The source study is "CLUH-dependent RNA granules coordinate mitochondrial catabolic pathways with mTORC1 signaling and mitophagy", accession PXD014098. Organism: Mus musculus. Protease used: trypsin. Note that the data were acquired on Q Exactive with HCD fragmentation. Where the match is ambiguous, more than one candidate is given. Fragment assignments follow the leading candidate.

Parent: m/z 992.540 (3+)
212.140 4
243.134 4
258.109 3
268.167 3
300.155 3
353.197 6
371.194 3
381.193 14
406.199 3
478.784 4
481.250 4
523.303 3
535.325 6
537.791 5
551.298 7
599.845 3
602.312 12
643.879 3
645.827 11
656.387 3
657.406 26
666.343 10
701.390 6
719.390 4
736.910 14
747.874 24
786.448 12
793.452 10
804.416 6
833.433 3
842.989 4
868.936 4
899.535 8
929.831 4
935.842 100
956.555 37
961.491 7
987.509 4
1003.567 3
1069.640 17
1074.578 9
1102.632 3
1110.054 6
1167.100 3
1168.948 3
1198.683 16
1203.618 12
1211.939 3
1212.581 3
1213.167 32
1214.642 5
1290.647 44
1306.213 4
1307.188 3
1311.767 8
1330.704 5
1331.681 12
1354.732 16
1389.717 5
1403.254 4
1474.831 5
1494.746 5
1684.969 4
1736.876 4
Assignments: 657.406 -> y6; 786.448 -> y7; 899.535 -> y8; 956.555 -> y9; 478.784 -> y9²⁺; 1069.640 -> y10; 535.325 -> y10²⁺; 1198.683 -> y11; 599.845 -> y11²⁺; 1311.767 -> y12; 656.387 -> y12²⁺; 1474.831 -> y13; 1213.167 -> y21²⁺; 1306.213 -> y22²⁺; 1354.732 -> y23²⁺; 1403.254 -> y24²⁺; 935.842 -> y24³⁺; 268.167 -> b3; 551.298 -> b5; 523.303 -> a5; 300.155 -> int(EIG); 371.194 -> int(QLE); 381.193 -> int(PPW); 406.199 -> int(YLE); 719.390 -> int(PPWPQL)
Sequence: GLPPWPQLNQLEQYLEIGLEPRTGVK - 0.90
Formula: C137H215N35O39; Monoisotopic mass: 2974.5916 Da; Intensity explained: 55%; Backbone bonds with an ion: 12 of 25; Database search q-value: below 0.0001; Residues the ladder does not order: G1-L2, P6-Q13, P21-K26